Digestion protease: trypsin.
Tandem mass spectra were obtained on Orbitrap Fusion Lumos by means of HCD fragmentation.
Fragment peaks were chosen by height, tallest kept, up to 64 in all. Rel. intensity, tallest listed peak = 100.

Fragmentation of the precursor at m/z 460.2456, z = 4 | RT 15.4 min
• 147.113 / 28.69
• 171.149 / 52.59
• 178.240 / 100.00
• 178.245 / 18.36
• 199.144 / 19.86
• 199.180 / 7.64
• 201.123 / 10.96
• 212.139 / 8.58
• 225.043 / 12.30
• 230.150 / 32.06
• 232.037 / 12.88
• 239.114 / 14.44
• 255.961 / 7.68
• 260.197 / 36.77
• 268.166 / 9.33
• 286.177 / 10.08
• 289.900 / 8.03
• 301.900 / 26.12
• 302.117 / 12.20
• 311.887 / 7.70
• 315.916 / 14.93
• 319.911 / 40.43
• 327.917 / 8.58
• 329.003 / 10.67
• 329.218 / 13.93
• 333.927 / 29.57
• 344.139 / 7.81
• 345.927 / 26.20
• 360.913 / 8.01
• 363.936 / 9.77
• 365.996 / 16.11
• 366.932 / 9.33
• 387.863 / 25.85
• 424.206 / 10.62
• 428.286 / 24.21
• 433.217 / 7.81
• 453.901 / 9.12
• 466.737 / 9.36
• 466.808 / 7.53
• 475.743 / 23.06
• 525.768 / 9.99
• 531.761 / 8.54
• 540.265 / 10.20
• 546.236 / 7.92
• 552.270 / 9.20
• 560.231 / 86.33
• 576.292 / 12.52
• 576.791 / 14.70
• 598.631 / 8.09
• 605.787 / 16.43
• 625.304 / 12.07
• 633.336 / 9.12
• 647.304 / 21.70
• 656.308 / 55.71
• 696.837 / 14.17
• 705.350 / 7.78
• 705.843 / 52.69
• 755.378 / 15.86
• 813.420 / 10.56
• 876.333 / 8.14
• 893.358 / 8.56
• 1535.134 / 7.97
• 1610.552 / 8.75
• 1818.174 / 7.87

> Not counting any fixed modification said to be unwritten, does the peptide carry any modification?
Yes: deamidation on N14.

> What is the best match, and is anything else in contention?
TKVVVTMEHSAKGN[+0.9840]AHK [good, 85%]

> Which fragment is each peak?
- 147.113: y1+
- 212.139: b2-H2O+
- 230.150: b2+
- 329.218: b3+
- 428.286: b4+
- 466.737: y9-H2O++
- 475.743: y9++
- 540.265: y10++
- 605.787: y11++
- 647.304: y12-H2O++
- 656.308: y12++
- 696.837: y13-H2O++
- 705.843: y13++
- 755.378: y14++
- 813.420: y8+

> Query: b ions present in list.
b2, b3 and b4.

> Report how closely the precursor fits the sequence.
Using the theoretical m/z of 460.2452, one obtains an error of +0.9 ppm.

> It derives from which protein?
Succinyl-CoA:3-ketoacid coenzyme A transferase 1, mitochondrial (OXCT1, P55809), residues 435 to 451.

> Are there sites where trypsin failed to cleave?
No cut occurred after K2 and K12, so the count is 2.